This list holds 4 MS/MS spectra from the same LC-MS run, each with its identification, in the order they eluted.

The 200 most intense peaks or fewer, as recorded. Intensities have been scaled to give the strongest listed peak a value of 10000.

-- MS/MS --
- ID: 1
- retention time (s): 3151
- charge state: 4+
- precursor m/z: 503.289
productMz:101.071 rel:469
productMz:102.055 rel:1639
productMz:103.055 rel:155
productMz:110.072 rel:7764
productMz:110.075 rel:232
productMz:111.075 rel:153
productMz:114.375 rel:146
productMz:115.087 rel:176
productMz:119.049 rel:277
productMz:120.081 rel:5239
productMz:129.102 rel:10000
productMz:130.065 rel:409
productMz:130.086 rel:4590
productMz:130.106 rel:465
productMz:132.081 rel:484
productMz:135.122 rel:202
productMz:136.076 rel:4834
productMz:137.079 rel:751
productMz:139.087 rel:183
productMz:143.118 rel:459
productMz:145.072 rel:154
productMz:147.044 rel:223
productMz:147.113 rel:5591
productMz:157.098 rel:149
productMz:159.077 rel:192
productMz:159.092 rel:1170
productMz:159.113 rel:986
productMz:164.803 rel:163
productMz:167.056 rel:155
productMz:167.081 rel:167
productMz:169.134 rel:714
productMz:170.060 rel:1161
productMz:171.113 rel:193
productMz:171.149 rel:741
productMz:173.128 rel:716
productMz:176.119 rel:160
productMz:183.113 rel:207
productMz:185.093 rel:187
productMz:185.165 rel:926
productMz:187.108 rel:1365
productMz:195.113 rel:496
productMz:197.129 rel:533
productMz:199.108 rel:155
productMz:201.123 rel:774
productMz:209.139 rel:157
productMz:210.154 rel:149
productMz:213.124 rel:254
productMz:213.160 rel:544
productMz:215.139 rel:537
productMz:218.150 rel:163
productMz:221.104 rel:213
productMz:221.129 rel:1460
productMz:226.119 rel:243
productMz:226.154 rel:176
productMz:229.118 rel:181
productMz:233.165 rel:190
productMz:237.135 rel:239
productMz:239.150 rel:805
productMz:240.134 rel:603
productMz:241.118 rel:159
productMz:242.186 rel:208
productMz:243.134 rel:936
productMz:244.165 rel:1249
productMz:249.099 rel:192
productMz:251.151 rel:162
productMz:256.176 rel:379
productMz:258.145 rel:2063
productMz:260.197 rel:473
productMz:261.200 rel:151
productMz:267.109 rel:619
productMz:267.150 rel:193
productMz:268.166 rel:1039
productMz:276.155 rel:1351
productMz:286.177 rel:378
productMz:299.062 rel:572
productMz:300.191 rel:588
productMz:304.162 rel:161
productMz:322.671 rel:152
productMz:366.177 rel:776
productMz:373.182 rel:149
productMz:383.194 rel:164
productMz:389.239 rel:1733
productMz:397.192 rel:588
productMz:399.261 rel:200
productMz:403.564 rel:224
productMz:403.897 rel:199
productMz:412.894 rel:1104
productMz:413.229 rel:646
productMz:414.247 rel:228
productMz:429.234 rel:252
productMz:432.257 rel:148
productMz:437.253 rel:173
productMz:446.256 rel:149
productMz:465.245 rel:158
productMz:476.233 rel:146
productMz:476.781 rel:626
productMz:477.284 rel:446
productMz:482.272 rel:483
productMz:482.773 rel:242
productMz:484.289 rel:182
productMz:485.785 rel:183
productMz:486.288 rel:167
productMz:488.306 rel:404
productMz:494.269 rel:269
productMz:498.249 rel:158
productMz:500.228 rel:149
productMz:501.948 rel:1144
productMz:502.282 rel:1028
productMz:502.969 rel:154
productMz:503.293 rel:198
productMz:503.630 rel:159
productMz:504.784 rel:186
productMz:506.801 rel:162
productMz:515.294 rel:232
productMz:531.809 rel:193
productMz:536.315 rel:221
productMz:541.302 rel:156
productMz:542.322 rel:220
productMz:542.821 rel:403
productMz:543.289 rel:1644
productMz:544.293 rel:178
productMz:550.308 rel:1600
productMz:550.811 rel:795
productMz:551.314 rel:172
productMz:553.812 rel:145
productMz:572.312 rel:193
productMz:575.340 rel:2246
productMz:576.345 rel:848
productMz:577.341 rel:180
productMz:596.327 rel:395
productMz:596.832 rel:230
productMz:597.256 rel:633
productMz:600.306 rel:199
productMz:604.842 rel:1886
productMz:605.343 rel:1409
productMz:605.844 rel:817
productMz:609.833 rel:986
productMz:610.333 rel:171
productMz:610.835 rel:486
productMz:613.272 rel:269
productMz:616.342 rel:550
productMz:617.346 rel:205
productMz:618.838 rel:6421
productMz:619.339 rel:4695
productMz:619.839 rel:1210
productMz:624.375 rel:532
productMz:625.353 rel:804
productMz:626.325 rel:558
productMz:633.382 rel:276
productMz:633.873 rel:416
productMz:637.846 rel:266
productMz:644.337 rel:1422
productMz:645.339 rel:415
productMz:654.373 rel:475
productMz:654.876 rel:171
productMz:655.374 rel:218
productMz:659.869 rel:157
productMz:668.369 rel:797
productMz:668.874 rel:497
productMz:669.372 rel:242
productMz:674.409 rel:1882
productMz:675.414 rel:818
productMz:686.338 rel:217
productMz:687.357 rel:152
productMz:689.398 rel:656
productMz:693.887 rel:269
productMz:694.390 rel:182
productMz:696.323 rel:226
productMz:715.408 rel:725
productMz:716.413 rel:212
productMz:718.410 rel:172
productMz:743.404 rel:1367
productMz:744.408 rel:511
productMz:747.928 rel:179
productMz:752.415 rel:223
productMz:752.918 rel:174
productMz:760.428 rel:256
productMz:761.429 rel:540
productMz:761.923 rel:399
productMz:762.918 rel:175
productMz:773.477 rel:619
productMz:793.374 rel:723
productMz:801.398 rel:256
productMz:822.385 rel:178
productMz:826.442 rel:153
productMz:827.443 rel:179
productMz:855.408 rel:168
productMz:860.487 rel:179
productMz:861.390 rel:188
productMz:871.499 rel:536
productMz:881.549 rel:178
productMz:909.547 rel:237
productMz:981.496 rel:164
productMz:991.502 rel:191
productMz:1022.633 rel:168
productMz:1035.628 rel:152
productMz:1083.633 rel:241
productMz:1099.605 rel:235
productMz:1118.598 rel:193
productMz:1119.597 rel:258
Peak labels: {"147.11": "y1", "276.16": "y2", "389.24": "y3", "488.31": "y4", "575.34": "y5", "674.41": "y6", "773.48": "y7", "633.87": "y11^2", "256.18": "b2", "414.25": "b4", "543.29": "b5", "644.34": "b6", "322.67": "b6^2", "743.40": "b7", "871.50": "b8", "485.79": "b9^2", "1099.61": "b10", "550.31": "b10^2", "618.84": "b11^2", "412.89": "b11^3", "668.37": "b12^2", "761.43": "b14^2", "129.10": "y1-18", "130.09": "y1-17", "258.15": "y2-18", "239.15": "b2-17", "120.08": "b2-17^2", "626.33": "b6-18", "476.78": "b9-18^2", "541.30": "b10-18^2", "609.83": "b11-18^2", "752.42": "b14-18^2", "515.29": "a5", "616.34": "a6", "715.41": "a7", "159.08": "internal-TG", "159.11": "internal-VS-28", "173.13": "internal-TV-28", "183.11": "internal-TV-18", "185.17": "internal-VL-28", "187.11": "internal-VS", "201.12": "internal-TV", "209.14": "internal-HV-28", "213.16": "internal-VL", "215.14": "internal-LE-28", "229.12": "internal-VE", "237.14": "internal-HV", "243.13": "internal-LE", "249.10": "internal-EH-18", "267.11": "internal-EH", "268.17": "internal-VVS-18", "286.18": "internal-VVS", "300.19": "internal-SVL", "366.18": "internal-VEH", "399.26": "internal-VSVL", "429.23": "internal-SVLE", "465.25": "internal-VEHV", "494.27": "internal-KVEH", "102.06": "imm E", "110.07": "imm H", "111.08": "imm H 13C", "130.11": "y1-18 13C", "413.23": "b11^3 13C", "477.28": "b9-18^2 13C", "486.29": "b9^2 13C", "544.29": "b5 13C", "550.81": "b10^2 13C", "551.31": "b10^2 13C2", "576.35": "y5 13C", "610.33": "b11-18^2 13C", "617.35": "a6 13C", "619.34": "b11^2 13C", "619.84": "b11^2 13C2", "645.34": "b6 13C", "668.87": "b12^2 13C", "669.37": "b12^2 13C2", "675.41": "y6 13C", "716.41": "a7 13C", "744.41": "b7 13C", "752.92": "b14-18^2 13C"}
Peptide: VRTGETVKVEHVVSVLEK selected as M+1 (prob. 99%)
Formula: C88H153N25O28
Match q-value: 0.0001
Precursor neutral mass: 2009.127 Da (M+1 peak)

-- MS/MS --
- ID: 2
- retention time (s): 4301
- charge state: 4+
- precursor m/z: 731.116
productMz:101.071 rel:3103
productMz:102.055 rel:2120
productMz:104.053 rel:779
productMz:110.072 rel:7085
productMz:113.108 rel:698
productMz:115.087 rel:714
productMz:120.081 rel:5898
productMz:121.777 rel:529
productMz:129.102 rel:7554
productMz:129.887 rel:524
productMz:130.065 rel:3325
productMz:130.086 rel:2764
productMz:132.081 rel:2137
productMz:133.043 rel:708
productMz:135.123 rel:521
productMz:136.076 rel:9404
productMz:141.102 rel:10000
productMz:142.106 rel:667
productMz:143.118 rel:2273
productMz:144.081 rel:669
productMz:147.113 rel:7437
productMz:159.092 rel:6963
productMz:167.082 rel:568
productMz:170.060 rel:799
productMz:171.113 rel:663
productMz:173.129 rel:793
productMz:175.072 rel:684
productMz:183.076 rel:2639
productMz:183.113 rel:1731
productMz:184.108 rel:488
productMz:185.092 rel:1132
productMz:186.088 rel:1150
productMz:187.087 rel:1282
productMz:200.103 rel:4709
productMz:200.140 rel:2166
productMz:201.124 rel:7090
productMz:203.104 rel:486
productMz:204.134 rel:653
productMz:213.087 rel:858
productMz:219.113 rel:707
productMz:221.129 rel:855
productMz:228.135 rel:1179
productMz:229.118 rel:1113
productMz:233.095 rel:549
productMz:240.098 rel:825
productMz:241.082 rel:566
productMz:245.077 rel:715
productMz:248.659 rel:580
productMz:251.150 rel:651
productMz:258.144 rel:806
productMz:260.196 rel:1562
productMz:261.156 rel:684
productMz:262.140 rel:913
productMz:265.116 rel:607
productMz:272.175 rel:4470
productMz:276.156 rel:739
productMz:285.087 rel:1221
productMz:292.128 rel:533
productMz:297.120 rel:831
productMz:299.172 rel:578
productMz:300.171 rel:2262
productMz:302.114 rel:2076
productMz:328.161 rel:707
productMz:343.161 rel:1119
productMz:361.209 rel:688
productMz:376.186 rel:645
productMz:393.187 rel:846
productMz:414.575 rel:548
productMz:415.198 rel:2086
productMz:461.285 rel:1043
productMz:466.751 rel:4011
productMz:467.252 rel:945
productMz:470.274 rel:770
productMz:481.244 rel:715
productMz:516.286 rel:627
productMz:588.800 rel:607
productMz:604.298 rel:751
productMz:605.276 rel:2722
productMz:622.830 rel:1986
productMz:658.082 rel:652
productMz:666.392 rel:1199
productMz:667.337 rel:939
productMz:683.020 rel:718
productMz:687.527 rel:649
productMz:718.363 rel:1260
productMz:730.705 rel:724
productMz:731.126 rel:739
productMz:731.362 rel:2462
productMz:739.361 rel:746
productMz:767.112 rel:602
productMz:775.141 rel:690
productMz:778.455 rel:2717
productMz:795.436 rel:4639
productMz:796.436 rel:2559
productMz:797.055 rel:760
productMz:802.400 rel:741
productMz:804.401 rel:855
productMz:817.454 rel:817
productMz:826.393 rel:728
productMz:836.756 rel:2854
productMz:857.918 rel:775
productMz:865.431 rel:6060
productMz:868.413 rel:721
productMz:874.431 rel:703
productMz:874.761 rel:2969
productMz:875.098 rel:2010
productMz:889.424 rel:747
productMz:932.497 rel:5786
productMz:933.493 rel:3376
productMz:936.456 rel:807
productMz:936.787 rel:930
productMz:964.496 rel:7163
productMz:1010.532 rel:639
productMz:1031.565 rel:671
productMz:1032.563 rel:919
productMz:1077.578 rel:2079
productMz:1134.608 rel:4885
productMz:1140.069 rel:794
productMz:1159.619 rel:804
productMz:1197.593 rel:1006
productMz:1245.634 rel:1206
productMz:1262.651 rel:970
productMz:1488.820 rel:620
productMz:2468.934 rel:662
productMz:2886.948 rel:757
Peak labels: {"147.11": "y1", "666.39": "y5", "795.44": "y6", "932.50": "y7", "466.75": "y7^2", "1031.57": "y8", "516.29": "y8^2", "1159.62": "y9", "1140.07": "y18^2", "874.43": "y21^3", "936.46": "y22^3", "300.17": "b2", "415.20": "b3", "129.10": "y1-18", "130.09": "y1-17", "272.18": "a2", "343.16": "internal-DLN", "101.07": "imm Q", "102.06": "imm E", "104.05": "imm M", "110.07": "imm H", "136.08": "imm Y", "159.09": "imm W", "467.25": "y7^2 13C", "796.44": "y6 13C", "874.76": "y21^3 13C", "875.10": "y21^3 13C2", "933.49": "y7 13C", "936.79": "y22^3 13C", "1032.56": "y8 13C"}
Peptide: IWDLNMENRPVETYQVHEYLRSK selected as M+1 (prob. 85%); else another sequence or form (prob. 15%)
Formula: C130H198N36O39S
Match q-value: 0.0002
Precursor neutral mass: 2920.435 Da (M+1 peak)

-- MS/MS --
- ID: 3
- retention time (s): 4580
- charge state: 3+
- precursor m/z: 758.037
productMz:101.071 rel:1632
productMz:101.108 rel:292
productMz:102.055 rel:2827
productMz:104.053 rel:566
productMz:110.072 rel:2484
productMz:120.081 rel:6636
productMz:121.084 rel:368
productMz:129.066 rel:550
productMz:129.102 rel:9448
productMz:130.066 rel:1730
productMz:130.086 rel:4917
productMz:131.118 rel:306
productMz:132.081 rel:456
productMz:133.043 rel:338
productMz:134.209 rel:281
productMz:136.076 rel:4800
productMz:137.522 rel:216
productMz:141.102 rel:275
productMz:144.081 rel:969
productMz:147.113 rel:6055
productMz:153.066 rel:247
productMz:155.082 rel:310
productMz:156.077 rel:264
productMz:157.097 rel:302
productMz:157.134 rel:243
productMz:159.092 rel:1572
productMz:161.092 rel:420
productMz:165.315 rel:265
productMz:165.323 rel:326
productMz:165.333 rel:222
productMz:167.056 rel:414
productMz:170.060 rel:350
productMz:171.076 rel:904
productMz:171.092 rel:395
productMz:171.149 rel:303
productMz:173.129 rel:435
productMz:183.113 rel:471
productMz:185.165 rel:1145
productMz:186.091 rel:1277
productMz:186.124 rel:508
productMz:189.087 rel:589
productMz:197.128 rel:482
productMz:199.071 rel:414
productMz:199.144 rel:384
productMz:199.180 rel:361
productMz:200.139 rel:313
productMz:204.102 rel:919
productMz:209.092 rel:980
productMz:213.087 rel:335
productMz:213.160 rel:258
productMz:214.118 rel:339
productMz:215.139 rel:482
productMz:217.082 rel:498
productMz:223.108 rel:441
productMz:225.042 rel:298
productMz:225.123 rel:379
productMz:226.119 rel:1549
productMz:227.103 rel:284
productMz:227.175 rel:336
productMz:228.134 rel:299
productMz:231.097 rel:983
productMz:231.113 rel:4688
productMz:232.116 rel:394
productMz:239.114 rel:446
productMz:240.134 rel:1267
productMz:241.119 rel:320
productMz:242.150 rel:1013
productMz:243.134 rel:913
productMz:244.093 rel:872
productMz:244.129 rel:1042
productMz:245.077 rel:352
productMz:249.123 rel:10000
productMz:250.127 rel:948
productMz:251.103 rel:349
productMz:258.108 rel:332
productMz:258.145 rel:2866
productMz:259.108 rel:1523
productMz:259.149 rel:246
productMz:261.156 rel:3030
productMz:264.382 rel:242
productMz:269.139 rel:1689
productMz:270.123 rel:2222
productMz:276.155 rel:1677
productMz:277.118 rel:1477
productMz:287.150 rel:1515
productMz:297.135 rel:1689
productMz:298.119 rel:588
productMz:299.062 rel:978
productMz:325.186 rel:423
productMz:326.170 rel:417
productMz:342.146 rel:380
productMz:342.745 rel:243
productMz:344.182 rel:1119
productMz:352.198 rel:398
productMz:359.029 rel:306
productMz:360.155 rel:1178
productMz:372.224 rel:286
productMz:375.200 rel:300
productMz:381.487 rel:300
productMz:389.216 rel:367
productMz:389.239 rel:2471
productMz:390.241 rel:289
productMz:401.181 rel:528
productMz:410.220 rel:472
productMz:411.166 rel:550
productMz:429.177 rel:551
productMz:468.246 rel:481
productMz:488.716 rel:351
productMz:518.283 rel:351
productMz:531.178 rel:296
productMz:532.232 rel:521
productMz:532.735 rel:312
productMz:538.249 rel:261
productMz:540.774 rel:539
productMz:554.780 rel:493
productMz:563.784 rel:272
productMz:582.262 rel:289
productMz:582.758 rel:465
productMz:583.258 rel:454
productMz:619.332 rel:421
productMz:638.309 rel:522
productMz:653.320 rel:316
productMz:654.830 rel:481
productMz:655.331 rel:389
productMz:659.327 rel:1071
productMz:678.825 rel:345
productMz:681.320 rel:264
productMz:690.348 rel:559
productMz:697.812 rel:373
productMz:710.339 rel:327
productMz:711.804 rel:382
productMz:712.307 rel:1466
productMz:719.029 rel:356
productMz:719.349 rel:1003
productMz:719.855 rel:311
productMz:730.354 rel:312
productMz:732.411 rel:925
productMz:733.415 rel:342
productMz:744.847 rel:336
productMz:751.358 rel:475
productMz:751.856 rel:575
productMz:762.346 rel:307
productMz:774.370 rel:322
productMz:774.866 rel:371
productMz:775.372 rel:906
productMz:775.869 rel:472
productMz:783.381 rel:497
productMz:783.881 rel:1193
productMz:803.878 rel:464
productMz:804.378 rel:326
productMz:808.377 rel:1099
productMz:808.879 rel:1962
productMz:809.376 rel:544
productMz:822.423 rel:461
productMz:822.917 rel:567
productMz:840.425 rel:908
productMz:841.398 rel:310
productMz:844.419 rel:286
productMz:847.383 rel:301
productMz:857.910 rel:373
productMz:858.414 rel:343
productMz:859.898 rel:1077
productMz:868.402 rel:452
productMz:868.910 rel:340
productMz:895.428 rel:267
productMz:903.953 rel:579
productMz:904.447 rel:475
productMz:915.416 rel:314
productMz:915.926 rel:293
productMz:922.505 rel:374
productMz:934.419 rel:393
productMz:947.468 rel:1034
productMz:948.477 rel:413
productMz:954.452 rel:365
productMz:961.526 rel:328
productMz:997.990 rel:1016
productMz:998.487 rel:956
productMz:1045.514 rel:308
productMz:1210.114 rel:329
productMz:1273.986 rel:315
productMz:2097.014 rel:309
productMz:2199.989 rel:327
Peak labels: {"147.11": "y1", "276.16": "y2", "389.24": "y3", "518.28": "y4", "619.33": "y5", "732.41": "y6", "822.42": "y13^2", "903.95": "y14^2", "947.47": "y15^2", "997.99": "y16^2", "277.12": "b2", "129.10": "y1-18", "130.09": "y1-17", "258.15": "y2-18", "130.07": "y2-17^2", "259.11": "b2-18", "360.16": "b3-18", "711.80": "b11-18^2", "868.40": "b14-18^2", "102.06": "a1", "249.12": "a2", "161.09": "internal-TS-28", "171.08": "internal-TS-18", "185.17": "internal-VL-28", "189.09": "internal-TS", "197.13": "internal-LT-18", "213.09": "internal-TE-18", "213.16": "internal-VL", "215.14": "internal-LT", "217.08": "internal-DE-28", "223.11": "internal-SY-28", "225.12": "internal-EL-18", "231.10": "internal-TE", "243.13": "internal-EL", "245.08": "internal-DE", "251.10": "internal-SY", "326.17": "internal-LTE-18", "344.18": "internal-LTE", "101.07": "imm Q", "101.11": "imm K", "110.07": "imm H", "120.08": "imm F", "136.08": "imm Y", "121.08": "imm F 13C", "250.13": "a2 13C", "259.15": "y2-18 13C", "390.24": "y3 13C", "712.31": "b11-18^2 13C", "733.42": "y6 13C", "822.92": "y13^2 13C", "868.91": "b14-18^2 13C", "904.45": "y14^2 13C", "998.49": "y16^2 13C"}
Peptide: EFTSYFQRHDEVLTELEK selected as M+1 (prob. 99%)
Formula: C102H151N25O34
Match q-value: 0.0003
Precursor neutral mass: 2271.089 Da (M+1 peak)

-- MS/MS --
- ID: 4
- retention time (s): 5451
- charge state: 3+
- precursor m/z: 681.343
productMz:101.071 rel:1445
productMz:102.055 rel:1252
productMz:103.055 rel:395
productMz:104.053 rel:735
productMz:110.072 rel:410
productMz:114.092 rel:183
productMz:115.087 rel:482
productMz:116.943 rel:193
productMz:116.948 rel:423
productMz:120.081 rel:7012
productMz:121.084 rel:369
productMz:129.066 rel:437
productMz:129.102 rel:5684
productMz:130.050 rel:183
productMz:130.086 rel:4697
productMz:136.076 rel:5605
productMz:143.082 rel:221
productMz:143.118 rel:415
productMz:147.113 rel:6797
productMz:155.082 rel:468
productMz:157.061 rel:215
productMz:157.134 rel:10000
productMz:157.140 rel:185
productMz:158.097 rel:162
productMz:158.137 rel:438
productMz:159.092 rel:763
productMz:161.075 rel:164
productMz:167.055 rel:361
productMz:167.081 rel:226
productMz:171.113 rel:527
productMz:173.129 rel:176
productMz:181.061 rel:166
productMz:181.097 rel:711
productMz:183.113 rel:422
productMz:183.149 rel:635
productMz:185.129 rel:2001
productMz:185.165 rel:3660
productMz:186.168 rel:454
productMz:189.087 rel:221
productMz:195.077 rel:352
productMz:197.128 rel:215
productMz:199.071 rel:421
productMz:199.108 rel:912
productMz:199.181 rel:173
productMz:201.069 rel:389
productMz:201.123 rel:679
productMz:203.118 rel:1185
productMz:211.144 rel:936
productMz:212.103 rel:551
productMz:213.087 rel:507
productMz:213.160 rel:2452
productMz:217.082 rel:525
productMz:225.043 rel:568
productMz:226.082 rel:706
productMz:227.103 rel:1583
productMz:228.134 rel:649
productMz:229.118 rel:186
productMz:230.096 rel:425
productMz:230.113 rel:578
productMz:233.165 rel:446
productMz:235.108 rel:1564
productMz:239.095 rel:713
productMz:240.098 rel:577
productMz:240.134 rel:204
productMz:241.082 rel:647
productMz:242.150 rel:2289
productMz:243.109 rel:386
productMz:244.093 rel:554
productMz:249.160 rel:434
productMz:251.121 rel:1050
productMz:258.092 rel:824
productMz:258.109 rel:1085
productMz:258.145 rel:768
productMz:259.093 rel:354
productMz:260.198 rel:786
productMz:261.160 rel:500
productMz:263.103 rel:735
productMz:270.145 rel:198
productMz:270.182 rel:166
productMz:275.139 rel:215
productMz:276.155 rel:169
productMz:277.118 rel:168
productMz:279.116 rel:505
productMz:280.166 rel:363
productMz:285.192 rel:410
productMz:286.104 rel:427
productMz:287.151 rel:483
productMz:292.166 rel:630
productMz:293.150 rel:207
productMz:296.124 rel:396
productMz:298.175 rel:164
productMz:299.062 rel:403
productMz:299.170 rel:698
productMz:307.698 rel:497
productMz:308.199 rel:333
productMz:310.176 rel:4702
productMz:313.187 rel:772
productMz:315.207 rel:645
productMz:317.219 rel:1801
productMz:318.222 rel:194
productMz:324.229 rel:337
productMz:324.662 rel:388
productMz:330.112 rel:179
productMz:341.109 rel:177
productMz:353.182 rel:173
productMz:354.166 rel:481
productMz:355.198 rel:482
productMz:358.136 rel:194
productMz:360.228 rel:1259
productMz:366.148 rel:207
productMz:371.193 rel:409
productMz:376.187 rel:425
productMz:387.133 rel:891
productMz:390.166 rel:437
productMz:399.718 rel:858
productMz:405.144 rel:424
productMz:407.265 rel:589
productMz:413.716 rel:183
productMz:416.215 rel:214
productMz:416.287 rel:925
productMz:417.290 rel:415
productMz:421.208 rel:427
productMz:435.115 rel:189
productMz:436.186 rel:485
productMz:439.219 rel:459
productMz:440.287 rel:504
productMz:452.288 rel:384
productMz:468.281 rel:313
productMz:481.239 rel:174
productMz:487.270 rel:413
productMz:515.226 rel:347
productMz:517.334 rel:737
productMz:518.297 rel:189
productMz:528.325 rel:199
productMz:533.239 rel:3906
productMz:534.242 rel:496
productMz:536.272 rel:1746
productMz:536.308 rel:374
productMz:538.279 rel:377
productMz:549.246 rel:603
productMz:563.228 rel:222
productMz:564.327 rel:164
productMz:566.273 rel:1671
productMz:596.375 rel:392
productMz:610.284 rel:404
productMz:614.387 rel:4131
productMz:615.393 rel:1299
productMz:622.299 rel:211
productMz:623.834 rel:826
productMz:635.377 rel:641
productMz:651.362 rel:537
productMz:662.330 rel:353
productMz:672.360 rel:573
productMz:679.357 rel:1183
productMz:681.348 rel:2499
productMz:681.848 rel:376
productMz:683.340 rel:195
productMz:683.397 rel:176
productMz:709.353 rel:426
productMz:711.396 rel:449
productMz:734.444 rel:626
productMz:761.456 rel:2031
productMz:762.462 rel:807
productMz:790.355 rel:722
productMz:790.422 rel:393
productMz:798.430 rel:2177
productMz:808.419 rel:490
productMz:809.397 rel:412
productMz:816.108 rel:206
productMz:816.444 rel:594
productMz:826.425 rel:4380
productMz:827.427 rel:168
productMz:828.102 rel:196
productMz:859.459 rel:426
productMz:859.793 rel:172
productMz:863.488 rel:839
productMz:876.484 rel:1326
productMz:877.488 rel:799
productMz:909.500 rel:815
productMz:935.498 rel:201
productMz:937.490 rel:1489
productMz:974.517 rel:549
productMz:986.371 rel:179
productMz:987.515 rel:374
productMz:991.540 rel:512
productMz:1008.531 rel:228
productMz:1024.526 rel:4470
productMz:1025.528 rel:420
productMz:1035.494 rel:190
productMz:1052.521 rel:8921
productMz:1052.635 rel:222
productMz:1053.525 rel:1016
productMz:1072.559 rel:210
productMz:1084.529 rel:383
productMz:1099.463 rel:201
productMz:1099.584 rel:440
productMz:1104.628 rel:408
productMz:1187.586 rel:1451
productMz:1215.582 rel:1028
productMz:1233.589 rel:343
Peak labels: {"147.11": "y1", "260.20": "y2", "317.22": "y3", "416.29": "y4", "517.33": "y5", "614.39": "y6", "307.70": "y6^2", "761.46": "y7", "876.48": "y8", "610.28": "y16^3", "213.16": "b2", "360.23": "b3", "129.10": "y1-18", "130.09": "y1-17", "596.38": "y6-18", "859.46": "y8-17", "987.52": "y9-17", "185.17": "a2", "240.13": "internal-TVG-18", "258.15": "internal-TVG", "270.18": "internal-VGL", "280.17": "internal-PTV-18", "298.18": "internal-PTV", "355.20": "internal-PTVG", "358.14": "internal-NQD", "366.15": "internal-FMS", "468.28": "internal-PTVGL", "101.07": "imm Q", "102.06": "imm E", "104.05": "imm M", "120.08": "imm F", "121.08": "imm F 13C", "186.17": "a2 13C", "308.20": "y6^2 13C", "318.22": "y3 13C", "417.29": "y4 13C", "615.39": "y6 13C", "762.46": "y7 13C", "877.49": "y8 13C"}
Peptide: VLFMSSEENQDFPTVGLK selected as M+1 (prob. 85%); else another sequence or form (prob. 15%)
Formula: C91H141N21O30S
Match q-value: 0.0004
Precursor neutral mass: 2041.007 Da (M+1 peak)

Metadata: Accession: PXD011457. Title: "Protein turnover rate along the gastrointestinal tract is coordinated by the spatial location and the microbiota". Source organism: Mus musculus. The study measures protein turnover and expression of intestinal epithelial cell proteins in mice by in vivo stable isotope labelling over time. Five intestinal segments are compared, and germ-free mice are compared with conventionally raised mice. The digesting enzyme was trypsin. Fragmentation = HCD.